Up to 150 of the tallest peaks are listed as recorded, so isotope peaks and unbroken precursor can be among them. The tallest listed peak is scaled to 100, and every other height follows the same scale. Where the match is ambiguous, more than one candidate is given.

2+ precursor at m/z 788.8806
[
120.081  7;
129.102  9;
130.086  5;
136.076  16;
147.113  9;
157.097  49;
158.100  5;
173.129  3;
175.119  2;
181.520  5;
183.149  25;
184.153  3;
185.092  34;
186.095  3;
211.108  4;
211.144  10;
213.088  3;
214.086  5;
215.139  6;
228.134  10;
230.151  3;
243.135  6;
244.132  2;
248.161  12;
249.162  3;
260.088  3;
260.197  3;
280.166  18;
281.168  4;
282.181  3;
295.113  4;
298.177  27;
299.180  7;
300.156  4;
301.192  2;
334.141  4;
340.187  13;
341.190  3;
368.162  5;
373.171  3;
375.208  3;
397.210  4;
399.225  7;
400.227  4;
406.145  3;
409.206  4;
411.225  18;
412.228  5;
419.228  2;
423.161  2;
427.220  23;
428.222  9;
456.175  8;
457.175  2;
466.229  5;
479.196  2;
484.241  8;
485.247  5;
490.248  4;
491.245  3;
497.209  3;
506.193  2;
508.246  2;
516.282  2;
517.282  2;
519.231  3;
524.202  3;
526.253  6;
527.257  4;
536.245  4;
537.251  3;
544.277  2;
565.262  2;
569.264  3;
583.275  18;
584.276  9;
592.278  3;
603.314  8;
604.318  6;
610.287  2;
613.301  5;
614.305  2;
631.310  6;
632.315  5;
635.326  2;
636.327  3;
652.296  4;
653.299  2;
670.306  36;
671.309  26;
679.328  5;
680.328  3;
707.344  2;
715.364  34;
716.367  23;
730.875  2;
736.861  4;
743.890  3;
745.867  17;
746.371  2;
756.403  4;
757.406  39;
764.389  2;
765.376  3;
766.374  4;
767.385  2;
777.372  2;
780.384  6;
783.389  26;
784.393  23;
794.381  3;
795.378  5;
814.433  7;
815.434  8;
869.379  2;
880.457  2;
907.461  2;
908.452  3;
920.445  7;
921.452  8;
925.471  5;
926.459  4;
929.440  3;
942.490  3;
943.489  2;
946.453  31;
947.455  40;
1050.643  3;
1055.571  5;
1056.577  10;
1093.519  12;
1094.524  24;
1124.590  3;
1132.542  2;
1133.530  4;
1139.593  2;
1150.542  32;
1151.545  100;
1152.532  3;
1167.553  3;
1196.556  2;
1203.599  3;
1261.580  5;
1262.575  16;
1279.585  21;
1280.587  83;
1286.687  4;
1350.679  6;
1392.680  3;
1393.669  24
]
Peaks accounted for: 147.113 (y1) | 248.161 (y2) | 411.225 (y3) | 526.253 (y4) | 583.275 (y5) | 670.306 (y6) | 783.389 (y7) | 946.453 (y8) | 1093.519 (y9) | 1150.542 (y10) | 1279.585 (y11) | 1392.680 (y12) | 185.092 (b2) | 298.177 (b3) | 427.220 (b4) | 484.241 (b5) | 631.310 (b6) | 794.381 (b7) | 907.461 (b8) | 129.102 (y1-H2O) | 130.086 (y1-NH3) | 230.151 (y2-H2O) | 508.246 (y4-H2O) | 565.262 (y5-H2O) | 652.296 (y6-H2O) | 765.376 (y7-H2O) | 1132.542 (y10-H2O) | 1261.580 (y11-H2O) | 280.166 (b3-H2O) | 409.206 (b4-H2O) | 466.229 (b5-H2O) | 613.301 (b6-H2O) | 157.097 (a2) | 399.225 (a4) | 603.314 (a6) | 766.374 (a7) | 183.149 (internal PI-CO) | 211.144 (internal PI) | 215.139 (internal IE-CO) | 243.135 (internal IE) | 260.088 (internal SGD) | 300.156 (internal IEG) | 334.141 (internal EGF) | 340.187 (internal PIE) | 368.162 (internal GFY) | 373.171 (internal LSGD) | 397.210 (internal PIEG) | 544.277 (internal PIEGF) | 707.344 (internal PIEGFY) | 120.081 (imm(F)) | 136.076 (imm(Y)) | 158.100 (a2 13C) | 184.153 (internal PI-CO 13C) | 186.095 (b2 13C) | 249.162 (y2 13C) | 281.168 (b3-H2O 13C) | 299.180 (b3 13C) | 341.190 (internal PIE 13C) | 400.227 (a4 13C) | 412.228 (y3 13C) | 428.222 (b4 13C) | 485.247 (b5 13C) | 584.276 (y5 13C) | 604.318 (a6 13C) | 614.305 (b6-H2O 13C) | 632.315 (b6 13C) | 653.299 (y6-H2O 13C) | 671.309 (y6 13C) | 784.393 (y7 13C)
Candidate: SPIEGFYLSGDYTK
Confidence in the match: very high, 99%
PTMs: none
Theoretical neutral mass: 1575.7457 Da
Precursor error: +0.6 ppm
Backbone bonds with an ion: 12 of 13
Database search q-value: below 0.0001
Measured neutral mass: 1575.747 Da
Order not shown by the fragments: S1-P2
Looks chimeric with: VQFM[+15.9949]LQVPQDDIK [z=2] - 228.134 (b2) | 260.197 (y2) | 490.248 (y4) | 635.326 (b5) | 715.364 (y6) | 814.433 (y7) | 942.490 (y8) | 1055.571 (y9)

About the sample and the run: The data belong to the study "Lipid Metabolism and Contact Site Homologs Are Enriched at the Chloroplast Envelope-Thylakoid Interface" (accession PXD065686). Taxon: Lathyrus oleraceus. The sample: material: chloroplast membrane fraction; extract: sucrose gradient membrane fraction, in-gel tryptic digest. Enzyme: trypsin. Data were collected on Orbitrap Eclipse.